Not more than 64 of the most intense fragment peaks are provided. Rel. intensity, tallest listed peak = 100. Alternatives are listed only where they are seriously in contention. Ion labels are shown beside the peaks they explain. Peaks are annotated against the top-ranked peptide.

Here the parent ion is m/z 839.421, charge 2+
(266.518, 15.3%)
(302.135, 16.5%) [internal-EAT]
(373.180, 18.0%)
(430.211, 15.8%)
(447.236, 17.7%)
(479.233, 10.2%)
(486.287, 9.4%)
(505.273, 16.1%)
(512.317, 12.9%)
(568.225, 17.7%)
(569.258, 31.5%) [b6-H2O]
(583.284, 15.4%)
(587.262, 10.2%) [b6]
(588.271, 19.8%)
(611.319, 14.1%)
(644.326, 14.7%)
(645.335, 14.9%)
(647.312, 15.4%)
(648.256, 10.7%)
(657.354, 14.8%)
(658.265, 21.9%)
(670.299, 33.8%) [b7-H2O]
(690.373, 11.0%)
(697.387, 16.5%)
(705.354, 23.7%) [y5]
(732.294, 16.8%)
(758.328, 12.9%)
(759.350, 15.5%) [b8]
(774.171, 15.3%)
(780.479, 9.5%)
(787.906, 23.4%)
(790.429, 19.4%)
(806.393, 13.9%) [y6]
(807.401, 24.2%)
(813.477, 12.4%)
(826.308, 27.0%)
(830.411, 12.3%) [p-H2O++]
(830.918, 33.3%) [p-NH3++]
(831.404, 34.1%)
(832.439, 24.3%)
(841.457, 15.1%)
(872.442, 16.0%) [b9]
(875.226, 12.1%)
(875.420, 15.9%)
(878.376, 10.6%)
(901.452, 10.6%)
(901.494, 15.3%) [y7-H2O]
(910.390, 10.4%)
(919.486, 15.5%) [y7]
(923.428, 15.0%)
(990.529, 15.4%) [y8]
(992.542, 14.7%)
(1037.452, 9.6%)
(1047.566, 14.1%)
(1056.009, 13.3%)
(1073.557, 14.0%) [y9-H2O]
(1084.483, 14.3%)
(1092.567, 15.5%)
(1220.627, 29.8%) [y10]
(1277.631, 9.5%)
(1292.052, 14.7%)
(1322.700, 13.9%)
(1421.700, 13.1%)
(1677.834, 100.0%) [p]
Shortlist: {"VGEATETALTC[+57.0215]LVE[+57.0215]K": "35%", "another sequence or form": "65%"}

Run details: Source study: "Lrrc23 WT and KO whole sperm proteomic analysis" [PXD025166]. Sample species: Mus musculus. The sample: material: sperm; genotype: Lrrc23 knockout; extract: urea lysate, trypsin digest. Protease used: trypsin. Acquisition instrument: timsTOF Pro.